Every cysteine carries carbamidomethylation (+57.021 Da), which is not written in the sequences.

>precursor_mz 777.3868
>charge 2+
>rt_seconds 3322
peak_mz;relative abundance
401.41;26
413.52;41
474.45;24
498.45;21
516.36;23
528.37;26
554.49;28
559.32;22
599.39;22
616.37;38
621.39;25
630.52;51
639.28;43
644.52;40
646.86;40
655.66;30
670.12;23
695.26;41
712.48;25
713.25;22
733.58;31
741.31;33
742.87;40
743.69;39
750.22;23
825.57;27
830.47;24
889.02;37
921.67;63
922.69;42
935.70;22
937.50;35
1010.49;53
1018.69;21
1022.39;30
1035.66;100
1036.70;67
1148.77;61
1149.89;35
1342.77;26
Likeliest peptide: YNQLNYNENLLR, confident, 99%
Molecular formula: C68H104N20O22
Calculated monoisotopic mass: 1552.7634 Da
Precursor error: -2.8 ppm
Backbone bonds with an ion: 6 of 11
Protein match: Period circadian protein (per, P07663)
Position in protein: 614-625
Protein's organism: Drosophila melanogaster
Measured neutral mass: 1552.759 Da
Marked peaks: 1035.66 y8 | 1036.70 y8 iso1 | 921.67 y7 | 1148.77 y9 | 639.28 y10++ | 922.69 y7 iso1 | 644.52 y5 | 616.37 b5-NH3 | 1149.89 y9 iso1 | 401.41 y3 | 1018.69 y8-NH3 | 498.45 y4-NH3

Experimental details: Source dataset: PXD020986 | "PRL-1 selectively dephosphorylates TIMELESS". This sample is of Drosophila melanogaster origin. The sample: strain: S2; material: cells, immunoprecipitated gel band. Enzymatic digestion was performed using trypsin. Fragmentation by CID; spectra measured on LTQ Orbitrap Elite. The fragment scans are low resolution (about ±0.5 m/z).